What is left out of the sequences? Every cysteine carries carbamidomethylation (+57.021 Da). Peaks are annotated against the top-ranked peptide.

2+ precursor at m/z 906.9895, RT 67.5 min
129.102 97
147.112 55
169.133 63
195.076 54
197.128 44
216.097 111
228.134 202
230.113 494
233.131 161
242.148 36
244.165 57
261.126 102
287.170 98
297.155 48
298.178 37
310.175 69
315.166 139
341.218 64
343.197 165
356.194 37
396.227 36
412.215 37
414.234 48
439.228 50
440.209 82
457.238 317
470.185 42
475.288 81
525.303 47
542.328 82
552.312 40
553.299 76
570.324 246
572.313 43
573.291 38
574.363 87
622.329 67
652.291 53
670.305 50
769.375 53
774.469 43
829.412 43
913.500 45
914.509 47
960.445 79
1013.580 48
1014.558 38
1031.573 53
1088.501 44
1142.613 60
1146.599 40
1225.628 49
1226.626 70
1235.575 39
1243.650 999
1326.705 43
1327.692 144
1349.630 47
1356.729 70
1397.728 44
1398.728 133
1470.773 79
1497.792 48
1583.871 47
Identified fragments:
m/z 129.102: y1-H2O
m/z 147.112: y1
m/z 228.134: internal LN
m/z 230.113: b2
m/z 242.148: internal QL
m/z 341.218: internal LNI
m/z 343.197: b3
m/z 356.194: internal QLN
m/z 439.228: b4-H2O
m/z 440.209: b4-NH3
m/z 457.238: b4
m/z 470.185: internal PDQE
m/z 475.288: y4
m/z 542.328: a5
m/z 552.312: b5-H2O
m/z 553.299: b5-NH3
m/z 570.324: b5
m/z 622.329: y11 2+
m/z 670.305: internal PDQETV
m/z 774.469: y7
m/z 1031.573: y9
m/z 1146.599: y10
m/z 1225.628: y11-H2O
m/z 1226.626: y11-NH3
m/z 1243.650: y11
m/z 1356.729: y12
m/z 1470.773: y13
m/z 1583.871: y14
Best match: TQLNIPDQETVVNTIK
Est. probability: 99%
Intensity explained: 62%; Protein: Apolipophorin-III (A0A7M7G3C1); Location: 50-65; Taxon: Nasonia vitripennis; Observed mass: 1811.964 Da
Probably mixed in: SAGVVAGQEVAAVVAEEPK [z=2] - b3 216.097, y2 244.165, b4 315.166, b5 414.234, y5 573.291, y9 913.500, y14 1397.728

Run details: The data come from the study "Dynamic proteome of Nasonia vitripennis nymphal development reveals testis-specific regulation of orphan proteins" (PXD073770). Sample source (organism): Nasonia vitripennis. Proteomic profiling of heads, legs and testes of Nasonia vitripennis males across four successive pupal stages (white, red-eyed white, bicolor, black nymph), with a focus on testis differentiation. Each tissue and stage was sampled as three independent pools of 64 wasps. Enzyme used for proteolysis: trypsin. Data were collected on Q Exactive HF.